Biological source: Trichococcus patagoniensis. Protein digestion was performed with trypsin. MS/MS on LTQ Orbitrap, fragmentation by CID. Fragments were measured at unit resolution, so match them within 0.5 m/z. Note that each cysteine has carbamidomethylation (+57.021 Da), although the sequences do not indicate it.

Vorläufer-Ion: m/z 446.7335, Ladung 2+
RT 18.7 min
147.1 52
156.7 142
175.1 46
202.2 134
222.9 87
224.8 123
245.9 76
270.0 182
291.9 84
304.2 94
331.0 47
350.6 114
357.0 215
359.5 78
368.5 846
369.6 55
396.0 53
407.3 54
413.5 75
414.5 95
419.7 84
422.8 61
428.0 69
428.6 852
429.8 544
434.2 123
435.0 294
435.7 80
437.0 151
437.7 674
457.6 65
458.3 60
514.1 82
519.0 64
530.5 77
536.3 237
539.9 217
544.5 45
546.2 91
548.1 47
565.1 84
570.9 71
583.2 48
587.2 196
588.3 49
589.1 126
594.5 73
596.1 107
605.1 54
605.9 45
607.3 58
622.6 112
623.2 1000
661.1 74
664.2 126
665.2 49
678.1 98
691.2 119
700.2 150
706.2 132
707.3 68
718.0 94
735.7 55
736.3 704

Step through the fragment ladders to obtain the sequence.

The uncharged mass of the precursor at m/z 446.7335 (2+) is 891.452 Da.

The y series is read from the C-terminus and starts from water plus a proton (19.018):
y1 175.1: +156.1 = R
y2 304.2: +129.1 = E
y3 435.0: +130.8 = M
y4 536.3: +101.3 = T
y5 623.2: +86.9 = S
y6 736.3: +113.1 = L/I
MH+ minus the last y ion: 156.2 = a gap that may be R, or G + V (this step gives no order)

b series, N-terminal end first, starting from the mass of a proton (1.007):
b 270.0: +269.0 = a gap that may be L/I + R (this step gives no order)
b 357.0: +87.0 = S
b 589.1: +232.1 = a gap that may be M + T (this step gives no order)
End of the b ladder to MH+ - H2O: 285.3 = a gap that may be E + R, or V + W (this step gives no order)

From these steps alone: (156.2 Da)LSTMER. Leu and Ile weigh the same, so both are written L.

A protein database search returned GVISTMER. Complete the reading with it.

- GV: calculated 156.090, observed 156.2
Whole peptide: calculated 891.448 Da, measured 891.452.

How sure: 99%
Assigned peaks: y5 (623.2), y6++ (368.5), y6 (736.3), p-H2O++ (437.7), y3 (435.0), y4 (536.3), b4 (357.0), b3 (270.0), b7-H2O (700.2), b6 (589.1), y2 (304.2), y4-NH3 (519.0), y5-H2O (605.1), y1 (175.1)